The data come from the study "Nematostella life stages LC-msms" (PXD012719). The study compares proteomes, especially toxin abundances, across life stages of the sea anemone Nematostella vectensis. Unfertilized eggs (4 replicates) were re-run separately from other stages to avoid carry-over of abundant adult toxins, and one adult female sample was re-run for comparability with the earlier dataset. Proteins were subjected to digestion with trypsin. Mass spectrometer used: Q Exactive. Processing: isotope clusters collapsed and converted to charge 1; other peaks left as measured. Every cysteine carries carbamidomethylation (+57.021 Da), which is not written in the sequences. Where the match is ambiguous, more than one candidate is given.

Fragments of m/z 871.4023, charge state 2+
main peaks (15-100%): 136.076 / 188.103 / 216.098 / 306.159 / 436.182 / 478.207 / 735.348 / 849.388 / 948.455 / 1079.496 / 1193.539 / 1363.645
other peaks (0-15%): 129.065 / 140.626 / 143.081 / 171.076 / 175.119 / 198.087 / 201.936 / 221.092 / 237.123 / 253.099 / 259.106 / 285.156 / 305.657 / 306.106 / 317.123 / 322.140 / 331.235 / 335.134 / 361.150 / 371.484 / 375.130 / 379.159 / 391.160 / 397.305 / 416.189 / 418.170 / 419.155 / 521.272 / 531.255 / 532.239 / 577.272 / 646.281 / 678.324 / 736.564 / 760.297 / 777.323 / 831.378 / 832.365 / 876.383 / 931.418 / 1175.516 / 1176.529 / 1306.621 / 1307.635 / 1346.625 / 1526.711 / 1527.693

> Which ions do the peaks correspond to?
y2 (306.159) | y8 (849.388) | y11 (1193.539) | y9 (948.455) | y13 (1363.645) | y10 (1079.496) | imm(Y) (136.076) | b2 (216.098) | y7 (735.348) | a2 (188.103) | y4 (478.207) | b4 (436.182) | y1 (175.119) | b4-NH3 (419.155) | b2-H2O (198.087) | y14 (1526.711) | b3-H2O (361.150) | b6-NH3 (646.281) | y12 13C (1307.635) | y12 (1306.621) | y8-NH3 (832.365) | b3 (379.159) | b5-H2O (531.255) | internal YG (221.092) | b5-NH3 (532.239) | internal GLN (285.156) | internal TYG (322.140) | y13-NH3 (1346.625) | y6 (678.324) | b8-NH3 (876.383) | y5 (577.272) | y8-H2O 2+ (416.189) | b7-NH3 (777.323) | b4-H2O (418.170) | y8-H2O (831.378)

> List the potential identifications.
NTYGLNMVNGTVGDMR (99%)